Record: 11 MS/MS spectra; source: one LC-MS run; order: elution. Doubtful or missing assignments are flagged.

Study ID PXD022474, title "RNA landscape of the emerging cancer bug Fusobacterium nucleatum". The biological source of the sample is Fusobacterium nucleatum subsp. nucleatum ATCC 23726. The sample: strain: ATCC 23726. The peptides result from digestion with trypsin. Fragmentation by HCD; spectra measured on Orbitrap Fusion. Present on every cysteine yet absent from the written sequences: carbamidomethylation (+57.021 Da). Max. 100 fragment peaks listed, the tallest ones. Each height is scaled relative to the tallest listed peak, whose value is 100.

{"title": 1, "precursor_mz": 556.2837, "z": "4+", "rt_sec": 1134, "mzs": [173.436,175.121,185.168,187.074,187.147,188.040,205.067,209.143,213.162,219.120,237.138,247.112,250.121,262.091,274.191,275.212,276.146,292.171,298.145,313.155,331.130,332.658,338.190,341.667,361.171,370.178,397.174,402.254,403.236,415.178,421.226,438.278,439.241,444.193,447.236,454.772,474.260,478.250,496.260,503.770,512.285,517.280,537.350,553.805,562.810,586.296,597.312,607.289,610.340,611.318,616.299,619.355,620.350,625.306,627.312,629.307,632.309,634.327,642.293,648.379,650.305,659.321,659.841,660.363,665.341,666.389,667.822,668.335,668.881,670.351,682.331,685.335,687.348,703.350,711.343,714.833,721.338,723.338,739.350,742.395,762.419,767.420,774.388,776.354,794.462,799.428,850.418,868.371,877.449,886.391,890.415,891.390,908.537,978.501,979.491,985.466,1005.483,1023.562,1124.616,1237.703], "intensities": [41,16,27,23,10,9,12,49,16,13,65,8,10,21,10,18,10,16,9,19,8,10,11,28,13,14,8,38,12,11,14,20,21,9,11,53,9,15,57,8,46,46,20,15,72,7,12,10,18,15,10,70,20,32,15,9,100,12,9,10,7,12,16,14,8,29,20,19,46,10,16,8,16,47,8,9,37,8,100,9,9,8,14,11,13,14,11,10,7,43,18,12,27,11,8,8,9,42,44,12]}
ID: HVTTGEGGM[+15.9949]VLTN[+0.9840]NKEVYKK (confident)
Error: +0.4 ppm
From protein: UDP-4-keto-6-deoxy-N-acetylglucosamine 4-aminotransferase (pseC, D5RFF7)
Residues: 185-204
Residues whose order the peaks leave open: H1-V2
Interpreted peaks:
739.350  b8
562.810  y9^2
619.355  y10^2
237.138  b2
496.260  b5
454.772  y7^2
209.143  a2
668.881  y11^2
512.285  y8^2
1124.616  y9
886.391  b9
1023.562  y8
721.338  b8-18
625.306  b6
666.389  y5
341.667  b7^2
185.168  int VL-28
908.537  y7
187.074  int GE
262.091  int GGM[+15.9949]
439.241  b4
537.350  y4
438.278  y3
313.155  b6^2
610.340  y10-18^2
275.212  y2
292.171  int YK
213.162  int VL
682.331  b7
478.250  b5-18
553.805  y9-18^2
370.178  b8^2
421.226  b4-18
799.428  y14^2
361.171  b8-18^2
597.312  a6
205.067  int GM[+15.9949]
1237.703  y10
338.190  b3
607.289  b6-18
332.658  b7-18^2
868.371  b9-18
648.379  y5-18
714.833  b14^2
742.395  y12^2
331.130  int TN[+0.9840]N
985.466  b10
503.770  y8-17^2

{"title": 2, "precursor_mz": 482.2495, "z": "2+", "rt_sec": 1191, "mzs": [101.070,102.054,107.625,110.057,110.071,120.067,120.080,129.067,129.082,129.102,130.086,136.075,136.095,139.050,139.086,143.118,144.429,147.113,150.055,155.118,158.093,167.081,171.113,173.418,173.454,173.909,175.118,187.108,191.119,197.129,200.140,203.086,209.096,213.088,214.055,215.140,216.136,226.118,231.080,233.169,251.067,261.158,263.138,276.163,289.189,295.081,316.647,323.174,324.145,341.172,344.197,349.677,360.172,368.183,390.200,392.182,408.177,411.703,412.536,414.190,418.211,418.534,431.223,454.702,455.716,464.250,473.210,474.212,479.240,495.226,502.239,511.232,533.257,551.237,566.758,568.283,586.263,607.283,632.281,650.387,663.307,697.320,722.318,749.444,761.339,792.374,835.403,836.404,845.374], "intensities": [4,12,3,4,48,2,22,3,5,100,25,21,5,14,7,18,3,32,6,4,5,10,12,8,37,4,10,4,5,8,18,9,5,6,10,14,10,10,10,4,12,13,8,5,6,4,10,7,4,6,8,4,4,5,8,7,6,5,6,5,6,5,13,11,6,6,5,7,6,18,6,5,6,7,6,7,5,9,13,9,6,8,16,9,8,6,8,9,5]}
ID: KIDW[+15.9949]ETR (possible)
Interpreted peaks:
722.318  y5
102.054  Imm-E
175.118  y1
607.283  y4
835.403  y6
276.163  y2
158.093  y1-17

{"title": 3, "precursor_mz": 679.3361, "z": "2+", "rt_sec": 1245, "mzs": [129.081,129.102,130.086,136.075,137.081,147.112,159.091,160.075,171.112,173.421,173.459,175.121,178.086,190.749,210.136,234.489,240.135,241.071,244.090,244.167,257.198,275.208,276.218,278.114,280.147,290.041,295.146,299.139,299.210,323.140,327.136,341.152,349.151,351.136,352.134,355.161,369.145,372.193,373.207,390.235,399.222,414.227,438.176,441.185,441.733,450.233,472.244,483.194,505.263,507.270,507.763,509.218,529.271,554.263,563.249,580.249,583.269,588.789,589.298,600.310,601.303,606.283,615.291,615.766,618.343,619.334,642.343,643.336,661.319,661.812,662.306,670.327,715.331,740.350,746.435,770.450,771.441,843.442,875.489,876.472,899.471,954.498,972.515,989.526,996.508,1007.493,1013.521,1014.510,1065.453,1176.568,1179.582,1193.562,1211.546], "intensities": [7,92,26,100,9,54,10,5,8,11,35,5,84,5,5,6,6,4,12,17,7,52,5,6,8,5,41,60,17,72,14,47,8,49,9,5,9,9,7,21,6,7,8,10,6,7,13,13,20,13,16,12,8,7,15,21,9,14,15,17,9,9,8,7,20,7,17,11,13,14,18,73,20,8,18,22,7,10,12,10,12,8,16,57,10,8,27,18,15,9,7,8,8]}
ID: [+42.0106]-YYNEKLDDKK (probable)
Error: +1.1 ppm
From protein: DegT/DnrJ/EryC1/StrS aminotransferase family protein (degT, D5RFH1)
Residues: 296-305
Residues whose order the peaks leave open: Y1-Y2
Interpreted peaks:
136.075  Imm-Y
129.102  y1-18
178.086  a1
670.327  parent-18^2
989.526  y8
147.112  y1
275.208  y2
351.136  b2-18
341.152  a2
130.086  y1-17
390.235  y3
505.263  y4
618.343  y5
746.435  y6
972.515  y8-17
1065.453  b8-18
483.194  b3
472.244  int KLDD
875.489  y7
369.145  b2
606.283  b9^2
137.081  Imm-Y+i
1193.562  b9-18
1211.546  b9
373.207  y3-17
257.198  y2-18
278.114  int YN

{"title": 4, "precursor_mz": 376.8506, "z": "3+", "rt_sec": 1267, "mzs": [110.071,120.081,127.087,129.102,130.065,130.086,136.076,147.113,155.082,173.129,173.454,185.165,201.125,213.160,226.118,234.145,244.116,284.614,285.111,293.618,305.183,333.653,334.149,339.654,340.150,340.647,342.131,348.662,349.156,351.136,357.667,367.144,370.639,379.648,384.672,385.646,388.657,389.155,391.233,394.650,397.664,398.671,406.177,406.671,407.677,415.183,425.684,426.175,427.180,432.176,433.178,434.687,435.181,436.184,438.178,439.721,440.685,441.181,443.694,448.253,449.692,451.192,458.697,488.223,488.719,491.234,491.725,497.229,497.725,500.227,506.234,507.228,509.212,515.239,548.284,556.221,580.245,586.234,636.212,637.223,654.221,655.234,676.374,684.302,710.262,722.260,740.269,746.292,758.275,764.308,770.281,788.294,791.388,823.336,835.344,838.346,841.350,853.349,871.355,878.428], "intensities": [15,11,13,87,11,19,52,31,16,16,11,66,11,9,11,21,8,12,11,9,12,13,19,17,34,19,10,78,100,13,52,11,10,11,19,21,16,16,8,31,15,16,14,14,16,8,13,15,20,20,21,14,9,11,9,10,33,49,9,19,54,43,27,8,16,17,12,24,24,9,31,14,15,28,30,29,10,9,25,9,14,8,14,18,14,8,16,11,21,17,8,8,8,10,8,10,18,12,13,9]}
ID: VLSDKGWASK and a calcium ion in place of two protons (+37.947 Da), position not fixed by the fragments (probable)
From protein: Elongation factor Tu (tuf, Q8R603)
Residues: 35-44
Interpreted peaks:
129.102  y1-18
185.165  a2
449.692  y8-18^2
147.113  y1
506.234  y9-18^2
548.284  y5
515.239  y9^2
458.697  y8^2
234.145  y2
130.086  y1-17
406.177  y7-18^2
406.671  y7-17^2
676.374  y6
305.183  y3
491.725  b9^2
213.160  b2
415.183  y7^2

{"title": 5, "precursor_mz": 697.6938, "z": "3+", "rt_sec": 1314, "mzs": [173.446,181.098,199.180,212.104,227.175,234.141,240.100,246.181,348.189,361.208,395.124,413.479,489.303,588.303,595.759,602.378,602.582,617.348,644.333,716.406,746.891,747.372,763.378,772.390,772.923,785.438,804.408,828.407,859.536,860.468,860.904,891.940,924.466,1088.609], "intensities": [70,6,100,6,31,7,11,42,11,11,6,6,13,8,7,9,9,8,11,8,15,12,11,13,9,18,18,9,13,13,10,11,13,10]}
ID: LIEQN[+0.9840]GM[+15.9949]SLNDEKIKDVK (probable)
Error: +1.4 ppm
From protein: Tyrosine--tRNA ligase (tyrS, Q8RH57)
Residues: 365-382
Residues whose order the peaks leave open: E3-Q4, G6-L9, N10-D11, E12-K13, V17-K18
Interpreted peaks:
199.180  a2
246.181  y2
227.175  b2
804.408  y14^2
746.891  y13^2
489.303  y4
859.536  y7
361.208  y3
1088.609  y9
602.378  y5

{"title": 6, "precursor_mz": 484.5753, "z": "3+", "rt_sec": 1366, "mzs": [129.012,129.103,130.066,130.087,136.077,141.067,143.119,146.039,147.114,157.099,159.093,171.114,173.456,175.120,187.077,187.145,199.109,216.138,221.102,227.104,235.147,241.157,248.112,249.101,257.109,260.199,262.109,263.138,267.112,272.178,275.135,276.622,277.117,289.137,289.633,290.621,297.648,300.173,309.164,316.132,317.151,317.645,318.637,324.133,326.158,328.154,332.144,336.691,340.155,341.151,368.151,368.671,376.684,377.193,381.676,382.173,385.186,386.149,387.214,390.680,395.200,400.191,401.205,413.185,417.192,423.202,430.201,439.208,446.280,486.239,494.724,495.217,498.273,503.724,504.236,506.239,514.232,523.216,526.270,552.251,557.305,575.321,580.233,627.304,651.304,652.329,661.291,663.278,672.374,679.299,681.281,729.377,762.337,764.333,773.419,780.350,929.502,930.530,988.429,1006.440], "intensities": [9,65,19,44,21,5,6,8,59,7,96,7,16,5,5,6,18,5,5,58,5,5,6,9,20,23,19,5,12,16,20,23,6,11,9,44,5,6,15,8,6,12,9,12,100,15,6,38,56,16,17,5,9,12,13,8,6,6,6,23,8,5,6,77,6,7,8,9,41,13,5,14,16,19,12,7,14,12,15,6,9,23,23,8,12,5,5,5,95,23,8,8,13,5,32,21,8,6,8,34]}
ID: unassigned

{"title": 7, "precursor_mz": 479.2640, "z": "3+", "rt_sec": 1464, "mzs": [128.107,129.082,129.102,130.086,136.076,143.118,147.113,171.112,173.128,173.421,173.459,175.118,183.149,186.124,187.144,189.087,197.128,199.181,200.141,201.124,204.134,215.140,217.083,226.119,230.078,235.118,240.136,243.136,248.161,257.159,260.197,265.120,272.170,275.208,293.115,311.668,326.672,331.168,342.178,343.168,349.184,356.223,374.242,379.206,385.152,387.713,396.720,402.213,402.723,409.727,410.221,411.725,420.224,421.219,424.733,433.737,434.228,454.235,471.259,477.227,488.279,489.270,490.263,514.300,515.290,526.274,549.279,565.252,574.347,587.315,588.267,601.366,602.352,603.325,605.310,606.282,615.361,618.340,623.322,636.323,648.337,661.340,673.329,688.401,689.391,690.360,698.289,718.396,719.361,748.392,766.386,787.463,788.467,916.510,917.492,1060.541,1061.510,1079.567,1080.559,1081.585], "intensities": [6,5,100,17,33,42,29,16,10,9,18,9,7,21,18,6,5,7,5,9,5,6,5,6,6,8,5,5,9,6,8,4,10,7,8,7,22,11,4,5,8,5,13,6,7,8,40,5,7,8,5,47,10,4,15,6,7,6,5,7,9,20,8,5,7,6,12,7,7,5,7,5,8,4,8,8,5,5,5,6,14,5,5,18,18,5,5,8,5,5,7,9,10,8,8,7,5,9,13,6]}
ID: VAGKYEVSLN[+0.9840]NIK (probable)
Error: -1.2 ppm
From protein: Fe(3+) ions import ATP-binding protein FbpC (fbpC, Q8RGC8)
Residues: 252-264
Residues whose order the peaks leave open: V1-A2, G3-K4
Interpreted peaks:
129.102  y1-18
143.118  a2
136.076  Imm-Y
147.113  y1
489.270  y4
689.391  y6
130.086  y1-17
171.112  b2
648.337  b6
374.242  y3
1080.559  y9
420.224  int AGKY
917.492  y8
602.352  y5
718.396  parent^2
260.197  y2
257.159  int AGK
636.323  b12-18^2
471.259  y4-18
356.223  b4
200.141  a3

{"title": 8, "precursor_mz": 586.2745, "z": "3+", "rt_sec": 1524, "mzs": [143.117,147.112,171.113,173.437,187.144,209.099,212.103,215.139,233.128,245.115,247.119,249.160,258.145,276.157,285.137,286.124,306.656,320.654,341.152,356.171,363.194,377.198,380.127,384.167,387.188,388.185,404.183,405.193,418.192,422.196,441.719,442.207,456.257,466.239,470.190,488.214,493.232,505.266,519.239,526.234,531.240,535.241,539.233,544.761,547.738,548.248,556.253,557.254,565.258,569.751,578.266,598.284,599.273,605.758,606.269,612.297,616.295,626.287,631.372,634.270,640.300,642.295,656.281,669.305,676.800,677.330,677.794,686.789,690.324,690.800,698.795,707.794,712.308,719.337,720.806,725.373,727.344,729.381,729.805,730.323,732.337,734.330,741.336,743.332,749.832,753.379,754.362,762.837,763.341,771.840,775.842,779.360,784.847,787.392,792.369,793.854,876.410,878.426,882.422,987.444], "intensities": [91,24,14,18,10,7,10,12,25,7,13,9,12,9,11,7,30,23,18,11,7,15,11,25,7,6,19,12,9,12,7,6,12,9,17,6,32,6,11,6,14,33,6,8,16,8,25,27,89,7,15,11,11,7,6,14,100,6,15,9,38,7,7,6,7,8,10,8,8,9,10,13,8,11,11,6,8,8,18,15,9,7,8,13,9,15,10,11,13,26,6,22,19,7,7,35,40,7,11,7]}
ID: GITINTAHIEYETEK and a calcium ion in place of two protons (+37.947 Da), position not fixed by the fragments (probable)
From protein: Elongation factor Tu (tuf, Q8R603)
Residues: 60-74
Interpreted peaks:
143.117  a2
793.854  y13^2
147.112  y1
784.847  y13-18^2
377.198  y3
171.113  b2
743.332  y12^2
258.145  y2-18
677.794  y11-18^2
690.800  b12^2
732.337  b13-18^2
276.157  y2
686.789  y11^2
741.336  b13^2
544.761  b10^2
245.115  y4-17^2
734.330  y12-18^2
669.305  y5
626.287  b11^2

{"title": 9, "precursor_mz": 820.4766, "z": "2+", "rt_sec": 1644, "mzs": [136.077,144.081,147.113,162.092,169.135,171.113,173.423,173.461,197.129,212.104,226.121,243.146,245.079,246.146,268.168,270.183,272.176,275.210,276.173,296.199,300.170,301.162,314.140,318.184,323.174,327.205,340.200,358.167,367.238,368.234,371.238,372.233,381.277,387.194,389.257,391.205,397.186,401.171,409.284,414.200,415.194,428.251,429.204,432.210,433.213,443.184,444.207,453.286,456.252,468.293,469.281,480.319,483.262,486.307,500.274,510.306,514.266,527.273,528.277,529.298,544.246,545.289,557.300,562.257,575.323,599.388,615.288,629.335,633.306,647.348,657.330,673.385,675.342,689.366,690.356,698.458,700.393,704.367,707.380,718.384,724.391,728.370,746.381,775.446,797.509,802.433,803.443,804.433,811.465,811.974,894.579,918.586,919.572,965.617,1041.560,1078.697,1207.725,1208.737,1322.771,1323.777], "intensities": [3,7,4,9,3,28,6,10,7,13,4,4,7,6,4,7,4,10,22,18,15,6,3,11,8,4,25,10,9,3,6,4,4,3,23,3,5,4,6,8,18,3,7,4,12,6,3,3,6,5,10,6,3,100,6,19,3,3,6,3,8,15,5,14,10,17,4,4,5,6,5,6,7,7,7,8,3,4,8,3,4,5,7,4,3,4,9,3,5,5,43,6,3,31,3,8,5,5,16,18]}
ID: [+42.0106]-FKDEIAPVVIPNKK (likely)
Interpreted peaks:
486.307  y4
894.579  y8
965.617  y9
340.200  int PNK
389.257  y3
296.199  int PVV
1323.777  y12+i
415.194  b3-18
599.388  y5
1322.771  y12
300.170  b2-18
562.257  b4
212.104  int PN
433.213  b3
318.184  b2
469.281  y4-17
275.210  y2
367.238  int APVV
162.092  a1
1078.697  y10
698.458  y6
544.246  b4-18
245.079  int DE
197.129  int PV
746.381  b6
675.342  b5
409.284  int PVVI
371.238  y3-18
811.974  parent-17^2
1208.737  y11+i
1207.725  y11
728.370  b6-18
657.330  b5-18
811.465  parent-18^2
468.293  y4-18
147.113  y1
243.146  int NK
268.168  int APV
718.384  a6
169.135  int PV-28
1041.560  b9
453.286  int IPNK
797.509  y7

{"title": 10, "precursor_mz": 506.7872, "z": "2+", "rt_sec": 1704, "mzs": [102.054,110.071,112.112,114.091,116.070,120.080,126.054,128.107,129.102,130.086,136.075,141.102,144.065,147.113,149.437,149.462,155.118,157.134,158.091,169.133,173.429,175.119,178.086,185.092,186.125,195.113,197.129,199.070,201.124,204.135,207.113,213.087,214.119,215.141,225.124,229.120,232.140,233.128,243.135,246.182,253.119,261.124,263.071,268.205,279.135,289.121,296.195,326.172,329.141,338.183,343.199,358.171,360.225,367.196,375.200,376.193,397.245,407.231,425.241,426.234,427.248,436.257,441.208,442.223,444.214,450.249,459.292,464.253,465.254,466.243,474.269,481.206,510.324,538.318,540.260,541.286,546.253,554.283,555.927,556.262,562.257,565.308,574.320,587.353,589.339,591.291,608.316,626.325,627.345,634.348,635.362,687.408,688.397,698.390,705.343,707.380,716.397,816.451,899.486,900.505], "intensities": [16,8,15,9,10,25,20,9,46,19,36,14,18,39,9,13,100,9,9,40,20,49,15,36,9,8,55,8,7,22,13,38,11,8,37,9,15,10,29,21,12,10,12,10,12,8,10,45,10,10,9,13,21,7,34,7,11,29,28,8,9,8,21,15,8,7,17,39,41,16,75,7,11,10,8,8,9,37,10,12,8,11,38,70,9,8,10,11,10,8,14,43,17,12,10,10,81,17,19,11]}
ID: no confident match

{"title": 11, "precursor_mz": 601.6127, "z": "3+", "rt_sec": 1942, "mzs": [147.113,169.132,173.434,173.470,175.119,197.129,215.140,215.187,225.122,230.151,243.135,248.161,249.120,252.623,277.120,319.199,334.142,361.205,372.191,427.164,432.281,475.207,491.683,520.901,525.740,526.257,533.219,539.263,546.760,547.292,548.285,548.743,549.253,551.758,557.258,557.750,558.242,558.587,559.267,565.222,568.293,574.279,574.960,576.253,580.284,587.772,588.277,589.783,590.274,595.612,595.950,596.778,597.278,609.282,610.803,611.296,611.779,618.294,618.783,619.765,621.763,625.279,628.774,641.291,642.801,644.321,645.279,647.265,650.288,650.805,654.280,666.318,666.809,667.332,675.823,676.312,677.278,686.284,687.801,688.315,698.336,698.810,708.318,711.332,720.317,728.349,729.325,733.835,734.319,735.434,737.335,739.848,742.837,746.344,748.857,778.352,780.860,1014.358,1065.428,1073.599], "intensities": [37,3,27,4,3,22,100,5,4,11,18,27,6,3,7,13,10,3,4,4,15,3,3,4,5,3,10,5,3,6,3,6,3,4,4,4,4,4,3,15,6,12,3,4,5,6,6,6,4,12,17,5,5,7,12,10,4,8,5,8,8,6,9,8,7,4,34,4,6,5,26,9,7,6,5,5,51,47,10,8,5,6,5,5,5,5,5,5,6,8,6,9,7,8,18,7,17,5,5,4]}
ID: EIFEGLPAM[+15.9949]VDDIATK and a calcium ion in place of two protons (+37.947 Da), position not fixed by the fragments (possible)
Interpreted peaks:
215.140  a2
147.113  y1
248.161  y2
243.135  b2
748.857  y14-64^2
595.950  parent-18^3+i
780.860  y14^2
432.281  y4
319.199  y3
595.612  parent-18^3
230.151  y2-18
334.142  int FEG
642.801  y12^2
698.810  y13-17^2
548.743  y10-18^2
580.284  parent-64^3
557.750  y10^2
372.191  b3-18
225.122  b2-18
520.901  y14^3